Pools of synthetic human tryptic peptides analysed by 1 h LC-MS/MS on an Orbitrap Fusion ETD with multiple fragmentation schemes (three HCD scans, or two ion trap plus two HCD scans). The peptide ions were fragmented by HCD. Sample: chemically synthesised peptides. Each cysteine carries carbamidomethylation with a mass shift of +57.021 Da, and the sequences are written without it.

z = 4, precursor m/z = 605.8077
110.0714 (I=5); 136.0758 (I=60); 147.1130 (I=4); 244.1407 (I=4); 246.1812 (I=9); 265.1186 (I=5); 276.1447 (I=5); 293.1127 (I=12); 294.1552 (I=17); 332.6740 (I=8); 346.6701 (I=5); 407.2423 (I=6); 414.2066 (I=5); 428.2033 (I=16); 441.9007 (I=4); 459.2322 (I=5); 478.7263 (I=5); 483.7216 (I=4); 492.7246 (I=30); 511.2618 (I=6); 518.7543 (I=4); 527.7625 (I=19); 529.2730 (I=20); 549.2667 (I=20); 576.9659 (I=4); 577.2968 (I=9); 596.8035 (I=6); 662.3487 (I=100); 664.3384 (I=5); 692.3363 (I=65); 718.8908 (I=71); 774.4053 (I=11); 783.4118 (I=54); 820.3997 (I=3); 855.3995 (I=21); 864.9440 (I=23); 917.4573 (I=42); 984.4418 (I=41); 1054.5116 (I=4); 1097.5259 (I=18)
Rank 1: SRPSTYYELLGVHPGASTEEVK - 0.99
Elemental formula: C107H166N28O36
Precursor error: -0.1 ppm
Explained intensity: 97%
Bond coverage: 13 of 21
Residues whose order the peaks leave open: S1-R2, P3-T5, L10-G11, G15-A16, S17-E20
Fragment assignments:
147.1130  y1
246.1812  y2
820.3997  y8
917.4573  y9
459.2322  y9++
1054.5116  y10
527.7625  y10++
577.2968  y11++
662.3487  y13++
441.9007  y13+++
718.8908  y14++
783.4118  y15++
244.1407  b2
529.2730  b5
692.3363  b6
346.6701  b6++
855.3995  b7
428.2033  b7++
984.4418  b8
492.7246  b8++
1097.5259  b9
549.2667  b9++
864.9440  b16++
576.9659  b16+++
294.1552  y5-H2O++
518.7543  y10-H2O++
774.4053  y15-H2O++
511.2618  b5-H2O
483.7216  b8-H2O++
596.8035  b10-H2O++
664.3384  a6
265.1186  int TY
293.1127  int YE
407.2423  int LGVH
110.0714  immonium H
136.0758  immonium Y